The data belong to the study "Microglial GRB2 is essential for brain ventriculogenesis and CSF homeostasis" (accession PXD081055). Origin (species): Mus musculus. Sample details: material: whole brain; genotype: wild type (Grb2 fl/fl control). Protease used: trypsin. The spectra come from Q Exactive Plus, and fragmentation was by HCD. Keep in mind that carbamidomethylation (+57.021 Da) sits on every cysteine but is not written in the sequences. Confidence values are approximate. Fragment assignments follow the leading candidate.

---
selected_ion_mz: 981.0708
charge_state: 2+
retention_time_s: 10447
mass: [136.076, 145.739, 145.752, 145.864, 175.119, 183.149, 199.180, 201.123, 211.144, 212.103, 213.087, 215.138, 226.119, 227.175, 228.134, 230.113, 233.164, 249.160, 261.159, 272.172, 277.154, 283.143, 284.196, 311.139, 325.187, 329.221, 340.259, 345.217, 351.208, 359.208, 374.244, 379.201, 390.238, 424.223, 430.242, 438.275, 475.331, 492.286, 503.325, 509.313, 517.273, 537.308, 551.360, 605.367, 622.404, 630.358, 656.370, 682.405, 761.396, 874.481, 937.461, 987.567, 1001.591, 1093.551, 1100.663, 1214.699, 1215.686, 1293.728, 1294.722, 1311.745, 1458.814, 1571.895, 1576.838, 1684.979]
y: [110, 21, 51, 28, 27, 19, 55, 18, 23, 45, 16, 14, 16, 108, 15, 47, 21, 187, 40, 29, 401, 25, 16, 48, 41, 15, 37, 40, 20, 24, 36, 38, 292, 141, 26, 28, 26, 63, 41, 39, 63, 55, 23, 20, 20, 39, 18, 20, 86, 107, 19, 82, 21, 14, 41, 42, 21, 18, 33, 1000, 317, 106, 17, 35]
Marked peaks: 136.08 = Y immonium, 175.12 = y1, 199.18 = internal-LL-CO, 201.12 = internal-LS, 212.10 = internal-PN, 227.18 = internal-LL, 228.13 = internal-NL, 233.16 = internal-LF-CO, 249.16 = a2, 261.16 = internal-LF, 272.17 = y2, 277.15 = b2, 325.19 = internal-PNL, 340.26 = internal-LLL, 359.21 = y3, 374.24 = internal-LLF, 390.24 = b3, 430.24 = y4, 438.28 = internal-PNLL, 475.33 = a4, 503.33 = b4, 517.27 = y5, 630.36 = y6, 656.37 = y12(2+), 761.40 = y7, 874.48 = y8, 987.57 = y9, 1100.66 = y10, 1214.70 = y11, 1293.73 = y12-H2O, 1294.72 = y12-NH3, 1311.75 = y12, 1458.81 = y13, 1571.90 = y14, 1684.98 = y15
Proposed sequence: YLLLFPNLLLMLSASPR, confident, 99%
Modifications: none | Chemical formula: C94H153N21O22S | Theoretical neutral mass: 1960.1220 Da | Precursor error: +2.6 ppm | Matched intensity: 80% | Measured neutral mass: 1960.127 Da | Order not fixed by the main ion series: Y1-L2